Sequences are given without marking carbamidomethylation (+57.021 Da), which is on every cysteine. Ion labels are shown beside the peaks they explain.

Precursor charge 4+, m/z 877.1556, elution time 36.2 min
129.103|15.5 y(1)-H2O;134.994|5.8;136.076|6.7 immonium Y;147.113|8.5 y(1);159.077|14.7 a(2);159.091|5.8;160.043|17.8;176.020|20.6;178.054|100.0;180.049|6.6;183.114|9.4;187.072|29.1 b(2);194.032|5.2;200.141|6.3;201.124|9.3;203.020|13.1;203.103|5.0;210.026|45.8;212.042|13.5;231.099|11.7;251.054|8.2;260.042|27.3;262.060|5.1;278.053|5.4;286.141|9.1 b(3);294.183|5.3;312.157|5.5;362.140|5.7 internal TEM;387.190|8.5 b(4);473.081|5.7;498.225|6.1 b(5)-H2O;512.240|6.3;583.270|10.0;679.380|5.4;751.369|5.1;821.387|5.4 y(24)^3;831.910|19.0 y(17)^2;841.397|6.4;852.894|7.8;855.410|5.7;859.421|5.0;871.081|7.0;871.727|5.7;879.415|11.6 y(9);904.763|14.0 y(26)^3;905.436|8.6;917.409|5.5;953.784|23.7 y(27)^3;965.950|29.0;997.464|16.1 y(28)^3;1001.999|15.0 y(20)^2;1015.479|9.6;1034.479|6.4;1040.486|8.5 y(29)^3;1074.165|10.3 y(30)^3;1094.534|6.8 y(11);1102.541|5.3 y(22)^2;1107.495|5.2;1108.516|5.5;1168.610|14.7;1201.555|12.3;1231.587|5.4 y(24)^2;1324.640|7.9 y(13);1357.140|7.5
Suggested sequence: GEVTEMFSYEESNPKDPAAVTESKEGTEASASK, very likely, 90%
Chemical formula: C147H229N37O60S | Calculated mass: 3504.5726 Da | Error: +5.9 ppm | Bond coverage: 14 of 32 | From protein: Signal peptide peptidase (HM13, Q8TCT9) | Protein positions: 338-370 | Taxon: Homo sapiens | Measured neutral mass: 3504.593 Da | Order not fixed by the main ion series: G1-E2, S8-Y9, S12-N13, P14-D16, P17-V20, T21-E22, S23-K24, E25-S32

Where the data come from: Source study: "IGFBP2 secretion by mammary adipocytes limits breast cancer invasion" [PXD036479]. This sample is of Homo sapiens origin. Sample details: material: conditioned medium; extract: GFP-trap immunoprecipitation after DTBP cross-linking. The protease used was trypsin. Fragmentation by HCD; spectra measured on Q Exactive HF.